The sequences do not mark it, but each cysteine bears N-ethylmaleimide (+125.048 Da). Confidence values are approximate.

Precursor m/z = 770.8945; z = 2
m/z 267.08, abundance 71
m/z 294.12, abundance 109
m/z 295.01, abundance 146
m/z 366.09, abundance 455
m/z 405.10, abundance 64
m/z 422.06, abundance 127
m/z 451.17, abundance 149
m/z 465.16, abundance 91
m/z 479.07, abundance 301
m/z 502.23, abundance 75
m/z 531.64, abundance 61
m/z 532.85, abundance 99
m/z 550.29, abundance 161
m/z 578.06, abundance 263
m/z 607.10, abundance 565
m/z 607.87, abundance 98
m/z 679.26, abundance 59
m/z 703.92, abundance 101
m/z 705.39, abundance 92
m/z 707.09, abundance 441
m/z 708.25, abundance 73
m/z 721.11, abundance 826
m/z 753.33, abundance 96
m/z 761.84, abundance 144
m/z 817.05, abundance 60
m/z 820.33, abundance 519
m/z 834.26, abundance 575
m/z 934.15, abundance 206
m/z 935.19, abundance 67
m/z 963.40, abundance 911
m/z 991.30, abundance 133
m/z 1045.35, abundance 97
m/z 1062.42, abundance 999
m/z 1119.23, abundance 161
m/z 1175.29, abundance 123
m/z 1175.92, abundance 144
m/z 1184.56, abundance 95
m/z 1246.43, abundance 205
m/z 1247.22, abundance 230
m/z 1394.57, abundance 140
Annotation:
  267.08 a2
  294.12 y2
  295.01 b2
  366.09 b3
  405.10 y3-NH3
  422.06 y3
  451.17 a4
  479.07 b4
  531.64 y9^2
  550.29 y4
  578.06 b5
  607.10 y5
  679.26 a6
  705.39 y12^2
  707.09 b6
  708.25 b6 M+1
  721.11 y6
  761.84 precursor-H2O^2
  817.05 y7-NH3
  820.33 b7
  834.26 y7
  934.15 b8
  935.19 b8 M+1
  963.40 y8
  991.30 b9
  1045.35 y9-NH3
  1062.42 y9
  1119.23 b10
  1175.29 y10
  1246.43 y11
  1247.22 b11
  1394.57 b12
Top candidate: MYAIVEINGQQFK, probability 99%
Modifications: none
Elemental formula: C70H109N17O20S
Observed mass: 1539.774 Da
Order taken from the database: none

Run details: For digestion, trypsin was used. Precursors were fragmented using CID; instrument: Orbitrap Fusion Lumos. The fragment scans are low resolution (about ±0.5 m/z).